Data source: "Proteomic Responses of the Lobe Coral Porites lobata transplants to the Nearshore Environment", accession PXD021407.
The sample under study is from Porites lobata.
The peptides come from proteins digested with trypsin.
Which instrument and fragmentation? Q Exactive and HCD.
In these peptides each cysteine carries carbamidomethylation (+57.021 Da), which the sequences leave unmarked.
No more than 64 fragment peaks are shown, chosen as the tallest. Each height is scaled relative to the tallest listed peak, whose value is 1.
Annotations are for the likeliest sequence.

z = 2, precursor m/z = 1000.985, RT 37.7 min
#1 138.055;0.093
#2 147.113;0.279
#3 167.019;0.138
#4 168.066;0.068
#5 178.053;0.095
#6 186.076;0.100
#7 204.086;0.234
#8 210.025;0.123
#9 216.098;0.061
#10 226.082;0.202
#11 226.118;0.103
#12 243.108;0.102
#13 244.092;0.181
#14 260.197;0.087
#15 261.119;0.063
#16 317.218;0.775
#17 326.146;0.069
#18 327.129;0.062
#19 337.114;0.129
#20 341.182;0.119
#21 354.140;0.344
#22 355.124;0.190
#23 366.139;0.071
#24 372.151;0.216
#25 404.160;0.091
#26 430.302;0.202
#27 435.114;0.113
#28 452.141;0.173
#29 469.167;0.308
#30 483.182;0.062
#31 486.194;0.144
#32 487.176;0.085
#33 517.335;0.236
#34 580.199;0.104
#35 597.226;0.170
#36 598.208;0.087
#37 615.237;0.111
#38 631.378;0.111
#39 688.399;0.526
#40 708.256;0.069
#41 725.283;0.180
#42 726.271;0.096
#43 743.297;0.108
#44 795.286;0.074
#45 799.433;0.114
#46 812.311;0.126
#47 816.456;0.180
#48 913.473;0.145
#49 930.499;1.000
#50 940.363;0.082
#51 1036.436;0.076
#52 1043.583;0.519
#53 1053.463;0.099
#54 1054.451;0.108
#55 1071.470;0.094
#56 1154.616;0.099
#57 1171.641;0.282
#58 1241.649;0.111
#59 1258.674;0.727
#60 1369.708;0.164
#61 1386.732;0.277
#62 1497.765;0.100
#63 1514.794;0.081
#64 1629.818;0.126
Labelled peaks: 147.113 -> y1, 260.197 -> y2, 317.218 -> y3, 430.302 -> y4, 517.335 -> y5, 631.378 -> y6, 688.399 -> y7, 816.456 -> y8, 930.499 -> y9, 1043.583 -> y10, 1171.641 -> y11, 1258.674 -> y12, 1386.732 -> y13, 1514.794 -> y14, 1629.818 -> y15, 244.092 -> b2, 372.151 -> b3, 487.176 -> b4, 615.237 -> b5, 743.297 -> b6, 1071.470 -> b9, 799.433 -> y8-17, 913.473 -> y9-17, 1154.616 -> y11-17, 1241.649 -> y12-17, 1369.708 -> y13-17, 1497.765 -> y14-17, 226.082 -> b2-18, 354.140 -> b3-18, 355.124 -> b3-17, 469.167 -> b4-18, 597.226 -> b5-18, 598.208 -> b5-17, 725.283 -> b6-18, 726.271 -> b6-17, 812.311 -> b7-18, 1053.463 -> b9-18, 1054.451 -> b9-17, 216.098 -> a2, 243.108 -> int(NQ), 486.194 -> int(NQDQ)
Interpretation: ENQDQQSQINQGNSIGIK
Reliability: 99%
Modified residues: none; Monoisotopic mass: 1999.9559 Da; Bond coverage: 16 of 17; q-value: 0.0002; Precursor neutral mass: 1999.955 Da